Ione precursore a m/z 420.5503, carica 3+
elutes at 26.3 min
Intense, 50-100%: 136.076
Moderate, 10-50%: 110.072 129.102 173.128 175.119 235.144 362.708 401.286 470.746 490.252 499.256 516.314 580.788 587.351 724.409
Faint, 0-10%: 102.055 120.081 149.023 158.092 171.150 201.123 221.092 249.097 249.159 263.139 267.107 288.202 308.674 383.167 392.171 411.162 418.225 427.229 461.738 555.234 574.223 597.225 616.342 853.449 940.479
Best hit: VYGSEHADILR
Estimated confidence: 99%
Matched intensity: 84%
Bonds covered: 10 of 10
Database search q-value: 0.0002
Neutral mass: 1258.629 Da
Stretches of unproven order: none
Peak labels: 175.119: y1+; 288.202: y2+; 401.286: y3+; 516.314: y4+; 587.351: y5+; 724.409: y6+; 362.708: y6++; 853.449: y7+; 427.229: y7++; 940.479: y8+; 470.746: y8++; 499.256: y9++; 580.788: y10++; 263.139: b2+; 158.092: y1-NH3+; 418.225: y7-H2O++; 461.738: y8-H2O++; 490.252: y9-H2O++; 235.144: a2+; 221.092: int YG; 249.097: int EH-H2O; 267.107: int EH; 411.162: int GSEH; 102.055: imm E; 110.072: imm H; 136.076: imm Y

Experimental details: The sample was digested using trypsin. The measurements were made on Q Exactive HF.